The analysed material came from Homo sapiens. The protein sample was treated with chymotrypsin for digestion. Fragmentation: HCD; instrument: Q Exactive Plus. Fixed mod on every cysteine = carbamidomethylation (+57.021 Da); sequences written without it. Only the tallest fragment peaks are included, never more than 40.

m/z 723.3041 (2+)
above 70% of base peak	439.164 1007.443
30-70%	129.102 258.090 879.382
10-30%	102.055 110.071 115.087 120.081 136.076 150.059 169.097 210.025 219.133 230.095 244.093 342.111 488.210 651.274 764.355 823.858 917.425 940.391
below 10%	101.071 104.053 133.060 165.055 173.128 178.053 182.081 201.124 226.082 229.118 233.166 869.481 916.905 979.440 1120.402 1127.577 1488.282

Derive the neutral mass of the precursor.
The m/z less the proton mass (1.00728), all multiplied by 2, is 1444.594 Da.

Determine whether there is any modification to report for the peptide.
No modification to report.

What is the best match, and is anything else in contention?
RTDDYLDQPCY (confidence 0.99)

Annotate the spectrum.
- 182.081: y1
- 342.111: y2
- 439.164: y3
- 488.210: b4
- 651.274: b5
- 764.355: b6
- 879.382: b7
- 1007.443: b8
- 940.391: y7-H2O
- 979.440: a8
- 201.124: internal LD-CO
- 229.118: internal LD
- 230.095: internal PC-CO
- 244.093: internal DQ
- 258.090: internal PC
- 101.071: immonium Q
- 136.076: immonium Y

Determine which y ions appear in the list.
y1, y2 and y3.

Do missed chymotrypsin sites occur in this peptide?
2 missed: after Y5 and L6.